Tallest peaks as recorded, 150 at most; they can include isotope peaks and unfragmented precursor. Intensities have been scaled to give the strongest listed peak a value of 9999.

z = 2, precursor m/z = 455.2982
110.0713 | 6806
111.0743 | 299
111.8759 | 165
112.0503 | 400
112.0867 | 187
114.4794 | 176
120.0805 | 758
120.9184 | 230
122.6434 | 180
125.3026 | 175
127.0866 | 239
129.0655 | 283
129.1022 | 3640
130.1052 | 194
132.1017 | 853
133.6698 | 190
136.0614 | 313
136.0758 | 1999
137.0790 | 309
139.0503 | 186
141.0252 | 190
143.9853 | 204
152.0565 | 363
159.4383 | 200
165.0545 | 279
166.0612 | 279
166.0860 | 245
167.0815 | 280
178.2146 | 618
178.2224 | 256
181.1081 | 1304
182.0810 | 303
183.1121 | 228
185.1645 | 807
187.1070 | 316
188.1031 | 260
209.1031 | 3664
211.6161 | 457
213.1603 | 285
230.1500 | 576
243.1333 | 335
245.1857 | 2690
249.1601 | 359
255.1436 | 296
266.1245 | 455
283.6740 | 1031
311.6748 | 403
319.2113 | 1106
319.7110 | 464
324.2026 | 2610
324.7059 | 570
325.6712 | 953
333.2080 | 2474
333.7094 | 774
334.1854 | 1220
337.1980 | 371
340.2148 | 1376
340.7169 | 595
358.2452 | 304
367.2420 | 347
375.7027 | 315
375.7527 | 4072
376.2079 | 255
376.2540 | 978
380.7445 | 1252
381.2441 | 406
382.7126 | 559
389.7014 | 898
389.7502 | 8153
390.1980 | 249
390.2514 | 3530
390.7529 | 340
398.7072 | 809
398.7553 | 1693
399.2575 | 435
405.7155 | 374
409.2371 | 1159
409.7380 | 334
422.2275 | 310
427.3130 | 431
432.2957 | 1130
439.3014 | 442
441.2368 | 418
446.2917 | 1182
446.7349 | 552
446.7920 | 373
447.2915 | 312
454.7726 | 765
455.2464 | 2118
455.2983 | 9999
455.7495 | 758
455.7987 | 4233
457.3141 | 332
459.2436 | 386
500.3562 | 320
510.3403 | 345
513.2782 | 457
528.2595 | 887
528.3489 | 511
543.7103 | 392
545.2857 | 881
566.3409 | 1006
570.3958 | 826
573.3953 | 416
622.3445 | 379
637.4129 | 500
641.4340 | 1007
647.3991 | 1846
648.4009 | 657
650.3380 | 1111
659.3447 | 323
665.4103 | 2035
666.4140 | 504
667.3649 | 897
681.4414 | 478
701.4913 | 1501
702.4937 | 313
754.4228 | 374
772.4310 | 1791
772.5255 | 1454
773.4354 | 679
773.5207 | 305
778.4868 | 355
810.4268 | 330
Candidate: HAKTKVLL
Certainty: very high
Mods: none | Chemical formula: C42H76N12O10 | Calculated monoisotopic mass: 908.5807 Da | Mass error: +1.2 ppm | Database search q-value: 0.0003 | Protein's organism: Homo sapiens | Residues whose order the peaks leave open: T4-K5
Identified fragments: y1+ at 132.10; y2+ at 245.19; y5+ at 573.40; y6+ at 701.49; y7+ at 772.53; b2+ at 209.10; b3+ at 337.20; b5+ at 566.34; b5++ at 283.67; b6+ at 665.41; b6++ at 333.21; b7+ at 778.49; b7++ at 389.75; b6-H2O+ at 647.40; b6-H2O++ at 324.20; b7-H2O++ at 380.74; a2+ at 181.11; a6+ at 637.41; p-H2O++ at 446.29; p++ at 455.30; int VL-CO at 185.16; int VL at 213.16; int KT at 230.15; int KTK at 358.25; int KTKV at 457.31; H immonium at 110.07; H immonium isotope at 111.07; b6-H2O++ isotope at 324.71; b6++ isotope at 333.71; b7-H2O++ isotope at 381.24; b7++ isotope at 390.25; b7++ 2nd isotope at 390.75; p-H2O++ isotope at 446.79; p-H2O++ 2nd isotope at 447.29; p++ isotope at 455.80; b6-H2O+ isotope at 648.40; b6+ isotope at 666.41; y6+ isotope at 702.49

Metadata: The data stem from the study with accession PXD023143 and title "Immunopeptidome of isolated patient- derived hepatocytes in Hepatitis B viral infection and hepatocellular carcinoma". The sample was prepared from Homo sapiens. Conditions of this sample: extract: HLA-I bound peptides (immunoprecipitation). No protease was used to prepare these peptides. For these measurements the instrument was Orbitrap Fusion Lumos and fragmentation was done by HCD.